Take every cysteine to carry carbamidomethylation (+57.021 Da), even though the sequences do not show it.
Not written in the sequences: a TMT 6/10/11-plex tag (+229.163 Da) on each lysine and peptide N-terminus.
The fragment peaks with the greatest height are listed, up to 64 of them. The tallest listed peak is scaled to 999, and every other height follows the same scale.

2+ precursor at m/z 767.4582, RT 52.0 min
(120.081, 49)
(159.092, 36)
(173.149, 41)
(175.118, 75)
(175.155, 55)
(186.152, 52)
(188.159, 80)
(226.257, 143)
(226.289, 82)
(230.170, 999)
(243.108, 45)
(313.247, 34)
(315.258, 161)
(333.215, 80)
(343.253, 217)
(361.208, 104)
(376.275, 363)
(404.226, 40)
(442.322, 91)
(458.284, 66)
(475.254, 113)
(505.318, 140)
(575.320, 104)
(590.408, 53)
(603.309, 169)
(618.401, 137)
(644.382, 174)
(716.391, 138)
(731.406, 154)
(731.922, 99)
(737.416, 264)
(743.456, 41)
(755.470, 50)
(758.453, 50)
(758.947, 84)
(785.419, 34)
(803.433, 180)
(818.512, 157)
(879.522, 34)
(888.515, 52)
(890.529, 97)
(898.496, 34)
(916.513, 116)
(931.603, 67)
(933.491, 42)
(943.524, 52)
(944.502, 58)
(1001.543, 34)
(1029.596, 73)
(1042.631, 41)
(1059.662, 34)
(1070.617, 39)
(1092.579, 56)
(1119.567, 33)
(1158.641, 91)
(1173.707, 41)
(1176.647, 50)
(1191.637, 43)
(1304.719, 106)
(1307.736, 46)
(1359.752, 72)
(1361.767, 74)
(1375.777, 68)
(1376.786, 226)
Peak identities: cleaved tag 230.170, a1 333.215, b1 361.208, y1 376.275, b2 475.254, y2 505.318, a3 575.320, b3 603.309, y3 618.401, b4 716.391, p-H2O^2+ 758.453, p-NH3^2+ 758.947, b5-H2O 785.419, b5 803.433, y5 818.512, a6 888.515, b6-H2O 898.496, b6 916.513, y6 931.603, b7 1029.596, y7-NH3 1042.631, y7 1059.662, b8 1158.641, y8 1173.707
Potential peptides: {"MNQLSLLEK": 0.99}
PTMs: only the fixed ones
Theoretical neutral mass: 1532.9002 Da
Bond coverage: 8 of 8
Protein's organism: Homo sapiens
Measured neutral mass: 1532.902 Da

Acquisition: In terms of species, the sample is from Homo sapiens. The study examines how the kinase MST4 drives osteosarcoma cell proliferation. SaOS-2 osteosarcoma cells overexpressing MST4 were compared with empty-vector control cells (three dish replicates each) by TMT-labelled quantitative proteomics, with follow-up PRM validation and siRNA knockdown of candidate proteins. Conditions of this sample: strain: SaOS-2; material: osteosarcoma cells; tmt mix: MST4 overexpression and empty vector control, three replicates each. Protease for the digest: trypsin. MS/MS on Orbitrap Fusion, fragmentation by HCD.